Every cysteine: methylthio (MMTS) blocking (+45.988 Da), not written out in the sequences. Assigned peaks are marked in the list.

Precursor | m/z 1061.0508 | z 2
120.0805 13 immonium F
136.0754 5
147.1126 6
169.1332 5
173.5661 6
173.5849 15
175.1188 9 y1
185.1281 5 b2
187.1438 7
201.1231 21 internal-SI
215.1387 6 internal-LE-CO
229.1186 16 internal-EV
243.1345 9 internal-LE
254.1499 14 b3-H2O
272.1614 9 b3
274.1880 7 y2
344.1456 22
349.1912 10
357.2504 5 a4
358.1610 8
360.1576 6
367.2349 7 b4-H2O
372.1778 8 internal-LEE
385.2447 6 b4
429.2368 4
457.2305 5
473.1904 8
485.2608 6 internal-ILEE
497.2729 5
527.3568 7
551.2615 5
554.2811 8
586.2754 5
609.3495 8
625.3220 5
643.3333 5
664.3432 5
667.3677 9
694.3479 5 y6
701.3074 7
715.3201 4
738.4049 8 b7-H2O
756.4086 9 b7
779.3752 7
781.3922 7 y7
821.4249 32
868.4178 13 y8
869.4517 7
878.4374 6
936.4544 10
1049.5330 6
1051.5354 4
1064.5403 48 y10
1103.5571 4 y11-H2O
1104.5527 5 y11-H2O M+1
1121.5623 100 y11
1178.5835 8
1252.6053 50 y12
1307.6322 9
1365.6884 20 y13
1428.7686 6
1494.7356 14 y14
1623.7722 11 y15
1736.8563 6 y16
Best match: LASILEELMGPVSSGFSEVR
Confidence in the match: very high
Precursor mass error: +2.2 ppm
Matched intensity: 62%
Precursor neutral mass: 2120.087 Da
Order taken from the database: L1-A2, P11-V12, G15-E18

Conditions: The biological source of the sample is Mus musculus. Sample details: material: lacrimal gland; strain: NOR/LtJ (NOD-derived); health: Sjögren's disease model (dry eye); time: 38 weeks of age; extract: urea lysate, S-Trap tryptic digest. Proteolysis was carried out with trypsin. Setup: Orbitrap Fusion ETD, HCD.